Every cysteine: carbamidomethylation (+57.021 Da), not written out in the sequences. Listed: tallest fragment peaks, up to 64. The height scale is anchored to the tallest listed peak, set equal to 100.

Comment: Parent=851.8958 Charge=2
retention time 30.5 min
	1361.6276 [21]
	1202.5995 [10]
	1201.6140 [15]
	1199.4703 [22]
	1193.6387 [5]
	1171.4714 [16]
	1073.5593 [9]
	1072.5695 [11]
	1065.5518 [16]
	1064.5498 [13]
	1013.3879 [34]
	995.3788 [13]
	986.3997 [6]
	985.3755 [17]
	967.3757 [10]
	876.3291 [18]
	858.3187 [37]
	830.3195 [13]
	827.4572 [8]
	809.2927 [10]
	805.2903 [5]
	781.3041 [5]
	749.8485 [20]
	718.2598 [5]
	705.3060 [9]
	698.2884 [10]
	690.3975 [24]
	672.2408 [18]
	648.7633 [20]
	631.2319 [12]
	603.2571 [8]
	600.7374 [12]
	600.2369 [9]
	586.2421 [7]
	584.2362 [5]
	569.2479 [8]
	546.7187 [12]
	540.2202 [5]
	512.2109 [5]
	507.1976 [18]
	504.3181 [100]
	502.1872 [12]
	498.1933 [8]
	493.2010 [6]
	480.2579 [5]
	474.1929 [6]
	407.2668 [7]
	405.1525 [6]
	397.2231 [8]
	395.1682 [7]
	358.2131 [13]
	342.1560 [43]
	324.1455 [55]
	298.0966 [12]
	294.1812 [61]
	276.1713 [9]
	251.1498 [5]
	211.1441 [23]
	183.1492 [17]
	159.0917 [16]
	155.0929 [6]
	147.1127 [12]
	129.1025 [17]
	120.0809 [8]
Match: GFHCESSAHWPIFK (confident, 99%)
Mods: only the fixed ones | Mass error: +2.8 ppm | Intensity explained: 74% | Bond coverage: 12 of 13 | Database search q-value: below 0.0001 | Species: Homo sapiens | Residues the ladder does not order: G1-F2
Annotated peaks: 147.1127 y1+; 294.1812 y2+; 407.2668 y3+; 504.3181 y4+; 690.3975 y5+; 827.4572 y6+; 1361.6276 y11+; 749.8485 y12++; 342.1560 b3+; 502.1872 b4+; 631.2319 b5+; 718.2598 b6+; 805.2903 b7+; 876.3291 b8+; 1013.3879 b9+; 507.1976 b9++; 1199.4703 b10+; 600.2369 b10++; 648.7633 b11++; 705.3060 b12++; 129.1025 y1-H2O+; 276.1713 y2-H2O+; 324.1455 b3-H2O+; 858.3187 b8-H2O+; 995.3788 b9-H2O+; 498.1933 b9-H2O++; 474.1929 a4+; 1171.4714 a10+; 183.1492 int(PI-CO); 211.1441 int(PI); 298.0966 int(HC); 358.2131 int(PIF); 397.2231 int(WPI); 120.0809 imm(F); 159.0917 imm(W); 600.7374 b10++ isotope

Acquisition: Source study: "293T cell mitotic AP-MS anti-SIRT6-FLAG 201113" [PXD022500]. Taxonomy: Homo sapiens. The sample: strain: HEK293T; material: cells; treatment: paclitaxel (mitotic arrest); time: mitosis; medium: DMEM with 10% fetal bovine serum; extract: anti-FLAG immunoprecipitation, in-gel digest. enzyme=trypsin. MS/MS on Q Exactive HF, fragmentation by HCD.